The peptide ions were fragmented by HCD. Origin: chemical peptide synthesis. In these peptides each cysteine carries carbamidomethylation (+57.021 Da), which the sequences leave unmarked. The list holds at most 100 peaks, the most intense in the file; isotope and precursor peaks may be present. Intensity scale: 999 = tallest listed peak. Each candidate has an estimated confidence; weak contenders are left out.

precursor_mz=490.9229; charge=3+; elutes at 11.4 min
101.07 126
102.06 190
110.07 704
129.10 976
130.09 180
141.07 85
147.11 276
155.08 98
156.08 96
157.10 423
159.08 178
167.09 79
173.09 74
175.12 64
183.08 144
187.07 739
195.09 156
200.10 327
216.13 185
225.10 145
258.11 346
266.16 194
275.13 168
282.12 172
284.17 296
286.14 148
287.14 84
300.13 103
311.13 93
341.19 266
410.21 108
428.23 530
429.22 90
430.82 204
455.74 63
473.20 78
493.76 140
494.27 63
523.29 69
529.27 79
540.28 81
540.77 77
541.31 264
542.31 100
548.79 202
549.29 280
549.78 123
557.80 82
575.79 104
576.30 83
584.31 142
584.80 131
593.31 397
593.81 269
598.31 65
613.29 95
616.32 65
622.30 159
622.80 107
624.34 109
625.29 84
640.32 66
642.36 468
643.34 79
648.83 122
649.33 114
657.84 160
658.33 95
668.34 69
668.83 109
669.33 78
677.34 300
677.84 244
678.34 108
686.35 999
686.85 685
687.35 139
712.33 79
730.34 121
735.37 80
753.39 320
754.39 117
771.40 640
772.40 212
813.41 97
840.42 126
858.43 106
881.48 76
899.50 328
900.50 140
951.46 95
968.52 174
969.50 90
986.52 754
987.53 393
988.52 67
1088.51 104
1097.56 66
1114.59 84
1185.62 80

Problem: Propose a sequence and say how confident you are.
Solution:
1. VGEAQSKETLSGHK, 99%

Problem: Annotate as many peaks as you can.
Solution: Q immonium 101.07; E immonium 102.06; H immonium 110.07; a2 129.10; y1-NH3 130.09; y1 147.11; b2 157.10; internal GE-CO 159.08; internal GH-CO 167.09; internal GE 187.07; internal GH 195.09; internal AQ 200.10; internal SK 216.13; internal GEA 258.11; y2-H2O 266.16; internal SGH 282.12; y2 284.17; b3 286.14; internal AQS 287.14; y3 341.19; y4-H2O 410.21; y4 428.23; y9 2+ 493.76; y9 2+ M+1 494.27; y5-H2O 523.29; y5 541.31; y5 M+1 542.31; y10-H2O 2+ 548.79; y10-NH3 2+ 549.29; y10 2+ 557.80; y11-H2O 2+ 584.31; y11-NH3 2+ 584.80; y11 2+ 593.31; y11 2+ M+1 593.81; y6-H2O 624.34; y6 642.36; y12-H2O 2+ 648.83; y12-H2O 2+ M+1 649.33; y12 2+ 657.84; y13-H2O 2+ 677.34; y13-H2O 2+ M+1 677.84; y13-H2O 2+ M+2 678.34; y13 2+ 686.35; y13 2+ M+1 686.85; y13 2+ M+2 687.35; y7-H2O 753.39; y7-H2O M+1 754.39; y7 771.40; y7 M+1 772.40; y8-H2O 881.48; y8 899.50; y8 M+1 900.50; y9-H2O 968.52; y9-NH3 969.50; y9 986.52; y9 M+1 987.53; y10-NH3 1097.56; y10 1114.59; y11 1185.62